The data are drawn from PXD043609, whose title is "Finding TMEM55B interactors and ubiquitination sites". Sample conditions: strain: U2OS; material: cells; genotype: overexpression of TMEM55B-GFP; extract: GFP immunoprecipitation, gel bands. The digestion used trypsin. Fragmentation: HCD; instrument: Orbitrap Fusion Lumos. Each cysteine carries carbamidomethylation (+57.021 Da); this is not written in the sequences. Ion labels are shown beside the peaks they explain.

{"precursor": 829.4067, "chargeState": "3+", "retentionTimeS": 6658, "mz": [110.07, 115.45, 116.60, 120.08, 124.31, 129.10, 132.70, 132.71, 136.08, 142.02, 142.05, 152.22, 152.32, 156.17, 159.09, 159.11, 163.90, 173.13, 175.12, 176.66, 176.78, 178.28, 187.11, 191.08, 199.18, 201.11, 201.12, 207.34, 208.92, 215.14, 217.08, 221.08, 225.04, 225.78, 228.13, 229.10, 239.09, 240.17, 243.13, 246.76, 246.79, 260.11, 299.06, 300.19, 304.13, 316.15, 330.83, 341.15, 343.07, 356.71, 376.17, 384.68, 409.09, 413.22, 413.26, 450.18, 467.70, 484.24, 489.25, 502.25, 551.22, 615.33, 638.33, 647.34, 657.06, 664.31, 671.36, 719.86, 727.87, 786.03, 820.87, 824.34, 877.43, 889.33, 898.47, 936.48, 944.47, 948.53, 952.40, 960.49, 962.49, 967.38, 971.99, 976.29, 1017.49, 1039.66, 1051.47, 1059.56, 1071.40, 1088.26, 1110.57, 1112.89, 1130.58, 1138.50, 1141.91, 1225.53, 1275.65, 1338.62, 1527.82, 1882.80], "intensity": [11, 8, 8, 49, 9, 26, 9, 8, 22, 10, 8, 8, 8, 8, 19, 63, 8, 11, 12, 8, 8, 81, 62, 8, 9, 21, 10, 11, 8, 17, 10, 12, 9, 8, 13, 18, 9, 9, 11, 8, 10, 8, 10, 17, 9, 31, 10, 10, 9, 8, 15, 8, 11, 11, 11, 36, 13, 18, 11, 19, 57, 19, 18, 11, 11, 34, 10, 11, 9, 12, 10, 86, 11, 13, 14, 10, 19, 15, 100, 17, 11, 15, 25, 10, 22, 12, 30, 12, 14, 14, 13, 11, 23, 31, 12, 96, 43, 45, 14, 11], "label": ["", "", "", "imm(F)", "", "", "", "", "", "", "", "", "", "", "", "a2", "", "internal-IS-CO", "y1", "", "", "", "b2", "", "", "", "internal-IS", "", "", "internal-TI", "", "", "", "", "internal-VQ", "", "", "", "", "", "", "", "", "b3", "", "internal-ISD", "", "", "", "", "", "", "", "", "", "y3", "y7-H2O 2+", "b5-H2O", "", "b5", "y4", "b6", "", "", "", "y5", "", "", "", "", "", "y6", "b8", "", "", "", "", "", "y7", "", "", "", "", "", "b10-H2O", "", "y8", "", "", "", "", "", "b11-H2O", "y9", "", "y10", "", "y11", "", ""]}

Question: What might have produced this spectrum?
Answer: SVISDIFDGTIISSVQCLTCDR (strong, 90%)

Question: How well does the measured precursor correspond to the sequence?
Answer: The calculated m/z comes out at 829.4016, for an error of +6.2 ppm.

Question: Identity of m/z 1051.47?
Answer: The signal at m/z 1051.47 corresponds to y8, namely the last 8 residues (VQCLTCDR), charge 1+.